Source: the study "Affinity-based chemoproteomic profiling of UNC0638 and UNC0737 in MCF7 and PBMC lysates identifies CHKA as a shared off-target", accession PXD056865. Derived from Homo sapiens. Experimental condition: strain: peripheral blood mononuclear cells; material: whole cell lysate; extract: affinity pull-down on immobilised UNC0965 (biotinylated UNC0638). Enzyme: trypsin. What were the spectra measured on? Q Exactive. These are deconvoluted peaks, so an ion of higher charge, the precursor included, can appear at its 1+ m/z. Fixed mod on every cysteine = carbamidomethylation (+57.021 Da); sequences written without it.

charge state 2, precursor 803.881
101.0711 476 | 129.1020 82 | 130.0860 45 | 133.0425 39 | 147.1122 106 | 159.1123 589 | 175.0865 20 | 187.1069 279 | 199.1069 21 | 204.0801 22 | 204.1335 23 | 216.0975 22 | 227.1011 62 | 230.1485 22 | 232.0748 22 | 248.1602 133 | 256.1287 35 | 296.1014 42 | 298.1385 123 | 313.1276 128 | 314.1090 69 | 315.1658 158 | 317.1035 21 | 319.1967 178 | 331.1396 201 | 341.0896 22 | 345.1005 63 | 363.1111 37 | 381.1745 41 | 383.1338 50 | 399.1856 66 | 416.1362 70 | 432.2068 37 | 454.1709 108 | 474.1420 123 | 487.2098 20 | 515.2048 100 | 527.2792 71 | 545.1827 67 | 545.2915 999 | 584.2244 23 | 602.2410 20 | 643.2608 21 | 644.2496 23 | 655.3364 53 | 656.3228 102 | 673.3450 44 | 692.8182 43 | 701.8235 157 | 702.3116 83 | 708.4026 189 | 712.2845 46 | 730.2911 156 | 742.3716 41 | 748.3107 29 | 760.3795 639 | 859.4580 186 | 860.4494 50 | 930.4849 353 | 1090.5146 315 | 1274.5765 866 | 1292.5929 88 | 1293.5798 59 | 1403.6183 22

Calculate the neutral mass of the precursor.
Multiplying (m/z − 1.00728) by 2 gives a neutral mass of 1605.747 Da.

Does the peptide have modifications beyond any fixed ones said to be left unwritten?
Yes. To be listed: oxidation on W4.

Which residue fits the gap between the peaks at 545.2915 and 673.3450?
Subtraction gives 128.0535, which matches the residue mass of glutamine (Q) (128.0586).

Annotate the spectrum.
147.11 -> y1 +K | 248.16 -> y2 +T | 319.20 -> y3 +A | 545.29 -> y5 +PE | 673.35 -> y6 +Q | 760.38 -> y7 +S | 859.46 -> y8 +V | 930.48 -> y9 +A | 1090.51 -> y10 +C | 1292.59 -> y11 +W[+15.9949] | 187.11 -> b2 +SV | 315.17 -> b3 +Q | 748.31 -> b6 +W[+15.9949]CA | 129.10 -> y1-H2O | 130.09 -> y1-NH3 | 230.15 -> y2-H2O | 527.28 -> y5-H2O | 655.34 -> y6-H2O | 656.32 -> y6-NH3 | 742.37 -> y7-H2O | 1274.58 -> y11-H2O | 1403.62 -> y12-NH3 | 701.82 -> y12-H2O++ | 702.31 -> y12-NH3++ | 298.14 -> b3-NH3 | 730.29 -> b6-H2O | 159.11 -> a2 | 199.11 -> int(PE-CO) | 204.08 -> int(CA-CO) | 216.10 -> int(SQ) | 227.10 -> int(PE) | 232.07 -> int(CA) | 331.14 -> int(QW[+15.9949]) | 363.11 -> int(W[+15.9949]C) | 399.19 -> int(PEAT) | 101.07 -> imm(Q) | 133.04 -> imm(C(cam))

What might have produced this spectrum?
#1 SVQW[+15.9949]CAVSQPEATK (confidence 90%)